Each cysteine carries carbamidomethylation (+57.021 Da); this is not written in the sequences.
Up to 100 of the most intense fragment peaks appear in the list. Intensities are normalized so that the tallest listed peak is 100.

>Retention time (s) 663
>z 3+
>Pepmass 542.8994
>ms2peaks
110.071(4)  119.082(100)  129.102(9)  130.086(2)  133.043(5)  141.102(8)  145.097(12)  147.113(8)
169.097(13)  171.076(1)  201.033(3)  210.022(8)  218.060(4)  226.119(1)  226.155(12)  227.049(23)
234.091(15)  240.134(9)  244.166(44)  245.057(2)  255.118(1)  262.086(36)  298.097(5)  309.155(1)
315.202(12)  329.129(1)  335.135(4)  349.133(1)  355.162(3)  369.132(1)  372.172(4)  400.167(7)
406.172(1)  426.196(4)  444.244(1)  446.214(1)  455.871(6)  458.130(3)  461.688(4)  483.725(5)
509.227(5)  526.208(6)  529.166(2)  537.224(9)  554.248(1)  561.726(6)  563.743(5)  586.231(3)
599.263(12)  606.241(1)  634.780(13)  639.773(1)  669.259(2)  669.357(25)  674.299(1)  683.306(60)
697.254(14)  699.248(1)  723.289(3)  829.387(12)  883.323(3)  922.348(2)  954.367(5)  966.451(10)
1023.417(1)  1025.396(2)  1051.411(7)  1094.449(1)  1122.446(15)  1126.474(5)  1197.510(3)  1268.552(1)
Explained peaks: y1 (147.113), y2 (244.166), y3 (315.202), y4 (444.244), y6 (669.357), y7 (829.387), y8 (966.451), y8^2+ (483.725), y9 (1126.474), y9^2+ (563.743), y10 (1197.510), y10^2+ (599.263), y11 (1268.552), y11^2+ (634.780), y12^2+ (683.306), y12^3+ (455.871), b2 (262.086), y1-18 (129.102), y1-17 (130.086), y2-18 (226.155), y12-18^2+ (674.299), a2 (234.091), prec-17^3+ (537.224), internal PA-28 (141.102), internal PA (169.097), internal PQ (226.119), internal PAA (240.134), internal CH (298.097), internal CPA (329.129), internal PQE (355.162), internal ACH (369.132), internal CPAA (400.167), internal PQEA (426.196), internal CHC (458.130), internal ACHC (529.166), internal PAACHC (697.254), immonium H (110.071), immonium C(cam) (133.043)
Top candidate: TCPAACHCPQEAPK (very high)
Modified residues: only the fixed ones
Molecular formula: C65H103N21O22S3
Theoretical neutral mass: 1625.6749 Da
Protein: CCN family member 1 (CCN1, A0A8C0NHR9)
Position in protein: 25-38
Measured neutral mass: 1625.676 Da

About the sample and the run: Species: Canis lupus familiaris. Sample details: strain: MDCK; material: small extracellular vesicles (100,000 g pellet) from conditioned medium; medium: culture medium without fetal bovine serum. Digest: trypsin. Run on Q Exactive.